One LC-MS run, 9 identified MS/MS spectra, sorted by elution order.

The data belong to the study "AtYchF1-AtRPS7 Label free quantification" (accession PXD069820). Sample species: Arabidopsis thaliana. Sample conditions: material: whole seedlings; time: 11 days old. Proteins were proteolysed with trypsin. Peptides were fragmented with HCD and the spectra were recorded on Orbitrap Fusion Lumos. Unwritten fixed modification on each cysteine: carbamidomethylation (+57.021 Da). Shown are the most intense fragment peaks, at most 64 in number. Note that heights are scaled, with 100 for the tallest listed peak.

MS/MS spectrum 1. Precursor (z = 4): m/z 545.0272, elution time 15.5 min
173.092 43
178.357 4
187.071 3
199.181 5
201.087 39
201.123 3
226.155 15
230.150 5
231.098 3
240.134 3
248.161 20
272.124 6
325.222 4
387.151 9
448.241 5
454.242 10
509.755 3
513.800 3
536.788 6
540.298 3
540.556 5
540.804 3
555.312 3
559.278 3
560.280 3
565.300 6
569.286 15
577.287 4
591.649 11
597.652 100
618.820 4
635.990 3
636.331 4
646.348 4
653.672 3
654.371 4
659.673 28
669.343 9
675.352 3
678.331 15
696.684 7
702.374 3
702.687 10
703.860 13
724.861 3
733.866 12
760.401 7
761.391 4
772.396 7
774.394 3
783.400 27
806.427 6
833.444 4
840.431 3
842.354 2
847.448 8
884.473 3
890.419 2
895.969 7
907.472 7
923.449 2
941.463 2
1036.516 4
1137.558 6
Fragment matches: {"y2": 248.161, "y4": 448.241, "y5": 577.287, "y6": 678.331, "y7": 806.427, "y8": 907.472, "y8++": 454.242, "y9": 1036.516, "y10": 1137.558, "y10++": 569.286, "y11++": 618.820, "y12++": 669.343, "y13++": 733.866, "y14++": 783.400, "y15++": 847.448, "y15+++": 565.300, "y16++": 895.969, "y16+++": 597.652, "y17+++": 635.990, "y18+++": 659.673, "y19+++": 702.687, "b2": 201.087, "b3": 272.124, "b4": 387.151, "b9": 941.463, "y2-H2O": 230.150, "y5-H2O": 559.278, "y9-H2O++": 509.755, "y10-H2O++": 560.280, "y13-H2O++": 724.861, "y14-H2O++": 774.394, "b9-H2O": 923.449, "a2": 173.092, "AD internal": 187.071, "TV internal": 201.123, "PK internal": 226.155, "ET internal": 231.098, "PKV internal": 325.222, "PKVET internal": 555.312}
ID: AEADPKVETVTETKTEAETK
Assignment confidence: 99%
Other candidates: none
Mods: none | Precursor mass error: +2.3 ppm | Share of listed intensity explained: 80% | Neutral mass: 2176.080 Da | Residues whose order the peaks leave open: A17-E18, T19-K20

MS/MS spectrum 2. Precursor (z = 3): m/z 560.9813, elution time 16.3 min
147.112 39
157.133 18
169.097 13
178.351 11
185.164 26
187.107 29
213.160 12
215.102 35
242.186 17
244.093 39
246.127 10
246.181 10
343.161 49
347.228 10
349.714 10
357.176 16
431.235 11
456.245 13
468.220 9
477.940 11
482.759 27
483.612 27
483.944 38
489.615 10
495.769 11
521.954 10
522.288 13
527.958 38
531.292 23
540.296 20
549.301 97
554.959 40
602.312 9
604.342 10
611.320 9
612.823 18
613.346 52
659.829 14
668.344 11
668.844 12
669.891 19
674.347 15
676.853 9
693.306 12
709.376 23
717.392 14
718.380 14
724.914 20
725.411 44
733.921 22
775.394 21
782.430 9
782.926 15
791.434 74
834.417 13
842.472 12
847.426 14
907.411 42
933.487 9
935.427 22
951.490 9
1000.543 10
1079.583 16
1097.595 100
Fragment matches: {"y1": 147.112, "y2": 246.181, "y3": 347.228, "y6++": 349.714, "y8": 842.472, "y10": 1000.543, "y11": 1097.595, "y11++": 549.301, "y12++": 613.346, "y13++": 669.891, "y14++": 733.921, "y14+++": 489.615, "y15++": 791.434, "y15+++": 527.958, "b2": 215.102, "b3": 343.161, "b4": 456.245, "b12++": 611.320, "b14++": 718.380, "y11-H2O": 1079.583, "y11-H2O++": 540.296, "y12-H2O++": 604.342, "y14-H2O++": 724.914, "y14-NH3++": 725.411, "y15-H2O++": 782.430, "y15-NH3++": 782.926, "b12-H2O++": 602.312, "b14-H2O++": 709.376, "a2": 187.107, "LK internal": 242.186, "DQ internal": 244.093, "DQL internal": 357.176}
ID: VDQLKPGTSGHTLTVK
Assignment confidence: 99%
Other candidates: none
Mods: none | Precursor mass error: +0.9 ppm | Share of listed intensity explained: 62% | Protein's organism: Arabidopsis thaliana | Neutral mass: 1679.922 Da | Residues whose order the peaks leave open: G7-T8, S9-G10, H11-T12

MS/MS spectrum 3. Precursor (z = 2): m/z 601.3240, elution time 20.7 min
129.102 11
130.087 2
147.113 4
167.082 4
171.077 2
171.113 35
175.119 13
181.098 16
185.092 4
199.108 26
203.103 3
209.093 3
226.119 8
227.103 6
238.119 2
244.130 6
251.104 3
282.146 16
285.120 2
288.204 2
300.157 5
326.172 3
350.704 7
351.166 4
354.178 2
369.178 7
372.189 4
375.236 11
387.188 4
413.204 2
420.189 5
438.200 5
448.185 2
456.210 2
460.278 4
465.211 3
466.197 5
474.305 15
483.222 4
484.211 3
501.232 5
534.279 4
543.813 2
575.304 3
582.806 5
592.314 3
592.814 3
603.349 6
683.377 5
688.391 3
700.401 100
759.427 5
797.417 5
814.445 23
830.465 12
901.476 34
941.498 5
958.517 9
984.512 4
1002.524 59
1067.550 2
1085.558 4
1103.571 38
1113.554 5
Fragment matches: {"y1": 147.113, "y4": 460.278, "y5": 575.304, "y6": 688.391, "y7": 759.427, "y8": 830.465, "y9": 958.517, "y10++": 543.813, "b2": 244.130, "b3": 372.189, "y1-H2O": 129.102, "y1-NH3": 130.087, "y9-NH3": 941.498, "b2-H2O": 226.119, "b2-NH3": 227.103, "b3-H2O": 354.178, "parent-NH3++": 592.814}
ID: DKQAALDALEK
Assignment confidence: 90%
Other candidates: none
Mods: none | Precursor mass error: -1.3 ppm | Share of listed intensity explained: 15% | Neutral mass: 1200.633 Da | Residues whose order the peaks leave open: A8-E10

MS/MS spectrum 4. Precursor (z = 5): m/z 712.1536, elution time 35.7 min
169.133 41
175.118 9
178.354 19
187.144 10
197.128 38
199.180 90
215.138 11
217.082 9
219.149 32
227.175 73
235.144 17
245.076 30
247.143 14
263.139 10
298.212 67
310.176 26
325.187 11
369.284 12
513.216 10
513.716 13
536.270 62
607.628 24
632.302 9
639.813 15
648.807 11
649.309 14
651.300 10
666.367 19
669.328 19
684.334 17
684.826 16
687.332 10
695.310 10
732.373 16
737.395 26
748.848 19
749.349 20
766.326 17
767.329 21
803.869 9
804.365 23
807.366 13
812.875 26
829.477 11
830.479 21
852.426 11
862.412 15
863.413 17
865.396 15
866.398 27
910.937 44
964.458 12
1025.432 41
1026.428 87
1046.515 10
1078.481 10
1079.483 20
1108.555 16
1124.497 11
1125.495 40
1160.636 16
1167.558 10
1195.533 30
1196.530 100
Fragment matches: {"y1": 175.118, "y6": 666.367, "y7": 737.395, "y8": 852.426, "y10": 1046.515, "y12++": 648.807, "y13++": 684.334, "y14++": 748.848, "y15++": 812.875, "y16++": 862.412, "y17++": 910.937, "y17+++": 607.628, "y22++": 1167.558, "b2": 247.143, "b27+++": 964.458, "y15-H2O++": 803.869, "y15-NH3++": 804.365, "a2": 219.149, "PVQ internal": 325.187, "y12++ M+1": 649.309, "y14++ M+1": 749.349}
ID: VFPVVSSDYTKPTESVPVQEASYGHDAPAHSVR
Assignment confidence: 90%
Other candidates: none
Mods: none | Precursor mass error: +1.3 ppm | Share of listed intensity explained: 24% | Neutral mass: 3555.732 Da | Residues whose order the peaks leave open: V1-F2, P3-K11, P12-V16, S22-Y23, G24-H25, P28-V32
Probable second peptide in the scan: IIAVCVDDPEYK [z=2] - b2 227.175, b3 298.212, y2 310.176, y4 536.270, y5 651.300, y6 766.326, y7 865.396, y9 1124.497, y10 1195.533

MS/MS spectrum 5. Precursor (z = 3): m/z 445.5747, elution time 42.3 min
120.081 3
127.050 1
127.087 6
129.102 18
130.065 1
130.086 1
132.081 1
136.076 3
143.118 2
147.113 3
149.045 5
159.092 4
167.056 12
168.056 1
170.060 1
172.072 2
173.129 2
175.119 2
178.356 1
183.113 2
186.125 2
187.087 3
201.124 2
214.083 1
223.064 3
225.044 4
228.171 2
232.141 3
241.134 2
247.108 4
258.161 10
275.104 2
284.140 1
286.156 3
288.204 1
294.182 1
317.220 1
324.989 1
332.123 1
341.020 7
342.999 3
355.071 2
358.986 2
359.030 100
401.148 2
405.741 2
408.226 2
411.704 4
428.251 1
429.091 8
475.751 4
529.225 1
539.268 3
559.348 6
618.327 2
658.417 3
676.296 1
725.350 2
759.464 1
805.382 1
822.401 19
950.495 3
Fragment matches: {"y1": 147.113, "y2": 294.182, "y3": 408.226, "y4": 539.268, "y5": 725.350, "y6": 822.401, "y6++": 411.704, "y7": 950.495, "y7++": 475.751, "y9++": 618.327, "b2": 286.156, "y1-H2O": 129.102, "y1-NH3": 130.086, "a2": 258.161, "PWMN internal": 529.225, "PWMNF internal": 676.296, "imm(F)": 120.081, "imm(W)": 159.092}
ID: VWVKPWMNFK
Assignment confidence: 99%
Other candidates: none
Mods: none | Precursor mass error: +1.3 ppm | Share of listed intensity explained: 29% | Neutral mass: 1333.702 Da | Residues whose order the peaks leave open: none

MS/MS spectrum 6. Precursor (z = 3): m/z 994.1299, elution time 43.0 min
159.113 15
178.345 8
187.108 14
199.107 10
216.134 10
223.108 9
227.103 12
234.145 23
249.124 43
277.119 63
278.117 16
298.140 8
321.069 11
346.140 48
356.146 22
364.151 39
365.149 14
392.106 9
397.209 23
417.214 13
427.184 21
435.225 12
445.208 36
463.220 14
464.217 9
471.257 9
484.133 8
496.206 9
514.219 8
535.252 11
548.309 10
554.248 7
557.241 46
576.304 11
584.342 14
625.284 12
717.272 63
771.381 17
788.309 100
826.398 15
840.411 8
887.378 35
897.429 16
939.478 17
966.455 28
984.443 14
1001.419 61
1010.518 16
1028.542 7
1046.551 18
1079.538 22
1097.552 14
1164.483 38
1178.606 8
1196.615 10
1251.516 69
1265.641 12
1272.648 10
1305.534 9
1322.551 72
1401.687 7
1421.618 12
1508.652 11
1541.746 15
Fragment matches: {"y2": 234.145, "y3": 397.209, "y3++": 199.107, "y4": 557.241, "y5": 717.272, "y6": 788.309, "y7": 887.378, "y8": 1001.419, "y9": 1164.483, "y10": 1251.516, "y11": 1322.551, "y12": 1421.618, "y13": 1508.652, "b2": 277.119, "b3": 364.151, "b4": 463.220, "b5": 576.304, "b10": 1046.551, "b12": 1272.648, "b13": 1401.687, "y2-H2O": 216.134, "y11-NH3": 1305.534, "b3-H2O": 346.140, "b4-H2O": 445.208, "b10-H2O": 1028.542, "b15-H2O": 1541.746, "b15-H2O++": 771.381, "a2": 249.124, "a4": 435.225, "a5": 548.309, "SV-CO internal": 159.113, "SV internal": 187.108, "PE internal": 227.103, "CC internal": 321.069, "PEE internal": 356.146, "ACC internal": 392.106, "PEEA internal": 427.184, "SYNV internal": 464.217, "CCY internal": 484.133, "PEEAS internal": 514.219, "PTPEE internal": 554.248, "PTPEEA internal": 625.284}
ID: FESVLGSKPTPEEASVASYNVACCYSK
Assignment confidence: 99%
Other candidates: none
Mods: only the fixed ones | Precursor mass error: +1.6 ppm | Share of listed intensity explained: 79% | Neutral mass: 2979.368 Da | Residues whose order the peaks leave open: F1-E2, G6-T10, P11-E12, S26-K27

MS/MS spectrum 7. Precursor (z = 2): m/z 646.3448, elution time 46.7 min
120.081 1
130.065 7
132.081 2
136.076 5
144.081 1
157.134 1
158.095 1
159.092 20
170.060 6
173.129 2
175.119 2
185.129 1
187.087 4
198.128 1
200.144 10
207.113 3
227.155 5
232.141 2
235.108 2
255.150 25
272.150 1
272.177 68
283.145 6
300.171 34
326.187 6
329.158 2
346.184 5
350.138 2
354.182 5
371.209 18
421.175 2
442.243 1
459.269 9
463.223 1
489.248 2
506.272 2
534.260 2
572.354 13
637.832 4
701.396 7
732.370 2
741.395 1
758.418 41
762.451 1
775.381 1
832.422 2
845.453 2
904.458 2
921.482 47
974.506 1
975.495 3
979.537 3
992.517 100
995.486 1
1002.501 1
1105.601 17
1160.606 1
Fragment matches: {"y1": 175.119, "y2": 232.141, "y3": 346.184, "y4": 459.269, "y5": 572.354, "y6": 701.396, "y7": 758.418, "y8": 921.482, "y9": 992.517, "y10": 1105.601, "b2": 300.171, "b3": 371.209, "y1-NH3": 158.095, "y3-NH3": 329.158, "y4-NH3": 442.243, "y7-NH3": 741.395, "y8-NH3": 904.458, "y9-H2O": 974.506, "y9-NH3": 975.495, "a2": 272.177, "parent-NH3++": 637.832, "LA-CO internal": 157.134, "LA internal": 185.129, "AY-CO internal": 207.113, "AY internal": 235.108, "YGE internal": 350.138, "AYGE internal": 421.175, "YGEI internal": 463.223, "imm(Y)": 136.076, "imm(W)": 159.092}
ID: WLAYGEIINGR
Assignment confidence: 99%
Other candidates: none
Mods: none | Precursor mass error: +2.3 ppm | Share of listed intensity explained: 80% | Neutral mass: 1290.675 Da | Residues whose order the peaks leave open: none
Probable second peptide in the scan: KAQVEEFYVITWNSPK [z=3] - y6 732.370, b7 832.422, y7 845.453, b8 995.486

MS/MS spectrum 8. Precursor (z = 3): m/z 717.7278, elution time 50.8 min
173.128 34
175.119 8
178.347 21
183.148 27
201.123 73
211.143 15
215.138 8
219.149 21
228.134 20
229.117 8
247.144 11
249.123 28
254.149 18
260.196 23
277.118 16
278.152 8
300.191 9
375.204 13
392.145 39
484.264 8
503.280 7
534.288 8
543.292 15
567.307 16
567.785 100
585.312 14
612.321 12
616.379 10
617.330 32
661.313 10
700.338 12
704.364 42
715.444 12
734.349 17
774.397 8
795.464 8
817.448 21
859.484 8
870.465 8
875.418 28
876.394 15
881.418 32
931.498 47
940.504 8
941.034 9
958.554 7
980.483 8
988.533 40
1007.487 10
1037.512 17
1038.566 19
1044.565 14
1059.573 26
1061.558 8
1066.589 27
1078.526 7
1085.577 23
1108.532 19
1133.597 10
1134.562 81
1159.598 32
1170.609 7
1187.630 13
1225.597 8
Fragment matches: {"y5": 661.313, "y6": 774.397, "y8": 988.533, "y9": 1085.577, "y9++": 543.292, "b8": 870.465, "b9++": 484.264, "b10": 1066.589, "y9-H2O++": 534.288, "y18-H2O++": 1038.566}
ID: GDVTEIRVPVPLTLEQQEK
Assignment confidence: 90%
Other candidates: none
Mods: none | Precursor mass error: +1.5 ppm | Share of listed intensity explained: 13% | Neutral mass: 2150.162 Da | Residues whose order the peaks leave open: G1-V8, L12-T13, E15-K19
Probable second peptide in the scan: FEDLNLSPELMK [z=2] - b2 277.118, y2 278.152, b3 392.145, y5 617.330, y6 704.364, y7 817.448, y9 1044.565, y10 1159.598

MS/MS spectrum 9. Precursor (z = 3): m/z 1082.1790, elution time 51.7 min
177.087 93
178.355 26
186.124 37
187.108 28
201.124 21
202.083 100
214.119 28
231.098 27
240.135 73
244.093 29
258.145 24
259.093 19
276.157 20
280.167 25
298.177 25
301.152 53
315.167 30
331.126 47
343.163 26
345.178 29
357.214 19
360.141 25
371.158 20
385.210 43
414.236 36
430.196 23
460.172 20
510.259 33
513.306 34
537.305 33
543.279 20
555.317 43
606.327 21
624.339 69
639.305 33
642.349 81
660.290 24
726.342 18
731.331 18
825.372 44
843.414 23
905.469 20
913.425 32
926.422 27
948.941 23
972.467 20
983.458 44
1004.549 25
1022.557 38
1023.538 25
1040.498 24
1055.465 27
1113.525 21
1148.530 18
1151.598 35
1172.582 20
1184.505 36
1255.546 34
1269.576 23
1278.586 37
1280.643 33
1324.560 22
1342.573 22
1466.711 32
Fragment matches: {"y2": 177.087, "y3": 276.157, "b2": 258.145, "b5": 555.317, "b6": 642.349, "b10": 1022.557, "b11": 1151.598, "b12": 1280.643, "b14": 1466.711, "b17++": 913.425, "b18++": 948.941, "b21++": 1113.525, "b24++": 1278.586, "b2-H2O": 240.135, "b5-H2O": 537.305, "b6-H2O": 624.339, "b9-H2O": 905.469, "b10-H2O": 1004.549, "b19-H2O++": 983.458, "b20-NH3++": 1040.498, "b24-H2O++": 1269.576, "NV-CO internal": 186.124, "VS internal": 187.108, "TV internal": 201.124, "SN internal": 202.083, "NV internal": 214.119, "ET internal": 231.098, "NE internal": 244.093, "EE internal": 259.093, "PTV-H2O internal": 280.167, "PTV internal": 298.177, "SNV internal": 301.152, "LSN internal": 315.167, "ESN internal": 331.126, "NEV internal": 343.163, "ETE internal": 360.141, "PTVS internal": 385.210, "VLSN internal": 414.236, "SNEV internal": 430.196, "ESNE internal": 460.172, "PPSVE internal": 510.259, "PPSVEE internal": 639.305}
ID: EKPTVSPPSVEEGETEEASLESNEVLSNVSA
Assignment confidence: 90%
Other candidates: none
Mods: none | Precursor mass error: -0.1 ppm | Share of listed intensity explained: 74% | Neutral mass: 3243.515 Da | Residues whose order the peaks leave open: E1-K2, P3-V5, P7-V10, G13-E14, T15-E17, S19-E21, S22-E24, V25-N28, S30-A31